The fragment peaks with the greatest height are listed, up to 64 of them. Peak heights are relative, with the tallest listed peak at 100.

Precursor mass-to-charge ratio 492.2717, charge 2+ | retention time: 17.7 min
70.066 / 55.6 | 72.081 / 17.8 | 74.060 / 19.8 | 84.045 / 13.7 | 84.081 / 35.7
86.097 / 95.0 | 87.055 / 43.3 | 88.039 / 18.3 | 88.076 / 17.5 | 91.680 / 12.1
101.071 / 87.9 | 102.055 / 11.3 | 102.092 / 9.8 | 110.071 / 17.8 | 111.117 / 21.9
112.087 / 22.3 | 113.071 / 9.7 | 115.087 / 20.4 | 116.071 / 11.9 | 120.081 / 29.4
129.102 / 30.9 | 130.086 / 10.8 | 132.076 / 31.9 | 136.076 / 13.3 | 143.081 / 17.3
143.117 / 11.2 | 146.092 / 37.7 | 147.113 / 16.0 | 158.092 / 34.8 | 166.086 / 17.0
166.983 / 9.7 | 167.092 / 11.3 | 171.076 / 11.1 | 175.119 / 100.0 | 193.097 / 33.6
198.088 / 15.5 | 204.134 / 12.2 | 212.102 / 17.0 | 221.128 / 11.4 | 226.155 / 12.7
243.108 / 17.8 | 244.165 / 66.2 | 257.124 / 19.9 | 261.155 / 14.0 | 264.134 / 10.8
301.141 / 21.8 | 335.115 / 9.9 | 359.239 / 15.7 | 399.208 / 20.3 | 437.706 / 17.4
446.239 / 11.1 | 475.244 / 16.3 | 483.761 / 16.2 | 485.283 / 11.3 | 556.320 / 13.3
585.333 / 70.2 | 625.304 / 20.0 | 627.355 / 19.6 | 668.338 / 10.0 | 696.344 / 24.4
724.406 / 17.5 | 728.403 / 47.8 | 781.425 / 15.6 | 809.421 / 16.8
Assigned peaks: 175.119 = y1, 359.239 = y3, 585.333 = y5, 243.108 = b2, 399.208 = b3, 625.304 = b5, 696.344 = b6, 809.421 = b7, 158.092 = y1-NH3, 724.406 = y6-NH3, 87.055 = a1, 781.425 = a7, 483.761 = precursor-NH3^2, 70.066 = immonium P, 84.045 = immonium E-H2O, 86.097 = immonium L/I, 101.071 = immonium Q, 102.055 = immonium E, 112.087 = immonium R-NH3
Suggested sequence: [+57.0215]-GQRPEAIR, tentative, 55%
Precursor neutral mass: 982.529 Da

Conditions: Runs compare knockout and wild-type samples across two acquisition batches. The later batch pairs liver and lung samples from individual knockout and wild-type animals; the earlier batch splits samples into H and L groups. Experimental condition: material: lung. Enzymatic digestion was performed using trypsin. Fragmented by HCD.